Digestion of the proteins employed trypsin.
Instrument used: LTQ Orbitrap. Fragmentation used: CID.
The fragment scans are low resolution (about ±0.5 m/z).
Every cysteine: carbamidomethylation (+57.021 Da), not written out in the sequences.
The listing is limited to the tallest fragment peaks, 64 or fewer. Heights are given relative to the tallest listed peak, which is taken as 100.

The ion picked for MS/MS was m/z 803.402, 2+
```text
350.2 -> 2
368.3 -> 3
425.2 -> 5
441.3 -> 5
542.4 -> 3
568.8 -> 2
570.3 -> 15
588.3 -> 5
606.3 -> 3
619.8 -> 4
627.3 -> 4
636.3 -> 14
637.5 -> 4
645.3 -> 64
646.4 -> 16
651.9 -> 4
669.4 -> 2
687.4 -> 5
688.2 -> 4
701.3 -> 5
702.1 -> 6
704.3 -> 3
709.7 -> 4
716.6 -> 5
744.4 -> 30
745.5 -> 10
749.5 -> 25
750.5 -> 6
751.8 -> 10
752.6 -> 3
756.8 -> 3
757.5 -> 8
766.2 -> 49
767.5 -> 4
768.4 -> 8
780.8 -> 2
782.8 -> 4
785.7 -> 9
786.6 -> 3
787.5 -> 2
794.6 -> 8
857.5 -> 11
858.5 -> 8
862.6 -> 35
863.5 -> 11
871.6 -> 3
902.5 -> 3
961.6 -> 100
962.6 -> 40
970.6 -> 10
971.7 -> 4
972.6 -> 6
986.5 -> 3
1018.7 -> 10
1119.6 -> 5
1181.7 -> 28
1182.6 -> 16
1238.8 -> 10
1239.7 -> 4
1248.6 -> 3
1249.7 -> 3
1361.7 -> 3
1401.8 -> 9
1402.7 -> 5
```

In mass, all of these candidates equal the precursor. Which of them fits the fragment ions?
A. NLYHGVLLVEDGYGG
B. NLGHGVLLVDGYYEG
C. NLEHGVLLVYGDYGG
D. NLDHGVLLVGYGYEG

Best fit: D
Match counts for b and y ions: 3 for A, 8 for B, 3 for C and 18 for D.

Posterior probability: 99%
Fragment annotation: 350.2: y3-H2O, 368.3: y3, 425.2: y4, 570.3: y5-H2O, 588.3: y5, 627.3: y6-H2O, 636.3: b6, 637.5: b6 13C, 645.3: y6, 646.4: y6 13C, 744.4: y7, 745.5: y7 13C, 749.5: b7, 750.5: b7 13C, 766.2: b14²⁺, 794.6: p-H2O²⁺, 857.5: y8, 862.6: b8, 863.5: b8 13C, 961.6: b9, 962.6: b9 13C, 970.6: y9, 971.7: y9 13C, 1018.7: b10, 1181.7: b11, 1182.6: b11 13C, 1238.8: b12, 1239.7: b12 13C, 1401.8: b13, 1402.7: b13 13C